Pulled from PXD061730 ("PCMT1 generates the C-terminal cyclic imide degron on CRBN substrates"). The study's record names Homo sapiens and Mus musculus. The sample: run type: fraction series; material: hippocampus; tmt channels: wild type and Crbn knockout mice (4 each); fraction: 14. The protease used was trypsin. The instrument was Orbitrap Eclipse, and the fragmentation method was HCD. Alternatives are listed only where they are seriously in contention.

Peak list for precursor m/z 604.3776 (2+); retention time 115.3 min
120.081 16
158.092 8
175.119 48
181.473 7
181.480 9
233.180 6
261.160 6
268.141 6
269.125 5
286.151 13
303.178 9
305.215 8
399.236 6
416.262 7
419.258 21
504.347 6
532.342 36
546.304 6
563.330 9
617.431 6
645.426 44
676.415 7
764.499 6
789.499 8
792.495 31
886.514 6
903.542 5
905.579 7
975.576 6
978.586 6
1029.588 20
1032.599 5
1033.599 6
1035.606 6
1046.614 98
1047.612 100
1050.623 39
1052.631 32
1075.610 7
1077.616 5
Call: [+304.2071]-NLLFLQR (prob. 90%); else [+304.2071]-NILFLQR (prob. 5%)
These differ only by I and L, which have the same mass.
Mods: a TMTpro tag on the N-terminus; Molecular formula: C50[13C]7H95N13[15N]2O13; Calculated mass: 1206.7409 Da; Precursor error: -0.2 ppm; Observed mass: 1206.741 Da; Residues the ladder does not order: none
Marked peaks, assuming the first:
120.081 16 imm F
158.092 8 y1-NH3+
175.119 48 y1+
181.473 7 none
181.480 9 none
233.180 6 none
261.160 6 internal LF
268.141 6 none
269.125 5 none
286.151 13 y2-NH3+
303.178 9 y2+
305.215 8 intact tag
399.236 6 y3-NH3+
416.262 7 y3+
419.258 21 b1+
504.347 6 a2+
532.342 36 b2+
546.304 6 y4-NH3+
563.330 9 y4+
617.431 6 a3+
645.426 44 b3+
676.415 7 y5+
764.499 6 a4+
789.499 8 y6+
792.495 31 b4+
886.514 6 none
903.542 5 none
905.579 7 b5+
975.576 6 none
978.586 6 none
1029.588 20 none
1032.599 5 none
1033.599 6 none
1035.606 6 none
1046.614 98 none
1047.612 100 none
1050.623 39 none
1052.631 32 none
1075.610 7 none
1077.616 5 none